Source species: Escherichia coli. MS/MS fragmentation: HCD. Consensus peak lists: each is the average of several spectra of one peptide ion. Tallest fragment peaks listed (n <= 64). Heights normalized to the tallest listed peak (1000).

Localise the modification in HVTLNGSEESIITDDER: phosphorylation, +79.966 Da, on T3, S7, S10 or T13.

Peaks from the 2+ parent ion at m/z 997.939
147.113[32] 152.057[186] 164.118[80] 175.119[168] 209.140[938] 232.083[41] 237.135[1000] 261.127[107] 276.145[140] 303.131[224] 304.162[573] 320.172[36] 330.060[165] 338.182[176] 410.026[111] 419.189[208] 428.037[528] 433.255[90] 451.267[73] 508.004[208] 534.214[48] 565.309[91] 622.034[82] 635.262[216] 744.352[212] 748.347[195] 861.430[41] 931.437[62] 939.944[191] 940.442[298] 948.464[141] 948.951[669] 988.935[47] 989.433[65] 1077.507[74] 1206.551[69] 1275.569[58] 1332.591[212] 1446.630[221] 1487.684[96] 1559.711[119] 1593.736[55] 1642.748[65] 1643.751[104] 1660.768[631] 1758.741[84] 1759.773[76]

The site is S7: HVTLNGS(+79.97)EESIITDDER. Ion evidence (y8 at 948.464, y9 at 1077.507 and y10 at 1206.551) fits S7, not S10. b3 at 338.182, b4 at 451.267 and b5 at 565.309 can be matched with the modification on S7, but not with it on T3. Agreement with y6 at 748.347, y8 at 948.464 and y9 at 1077.507 is found for S7 but not for T13.

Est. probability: 99%
Explained peaks: 175.119 y1, 304.162 y2, 419.189 y3, 534.214 y4, 635.262 y5, 748.347 y6, 861.430 y7, 948.464 y8, 1077.507 y9, 1206.551 y10, 1758.741 y15, 237.135 b2, 338.182 b3, 451.267 b4, 565.309 b5, 931.437 y8-17, 1275.569 y11-98, 1332.591 y12-98, 1446.630 y13-98, 1660.768 y15-98, 320.172 b3-18, 433.255 b4-18, 1593.736 b15-98, 209.140 a2, 948.951 precursor-98^2+, 988.935 precursor-18^2+, 989.433 precursor-17^2+, 1759.773 y15 M+1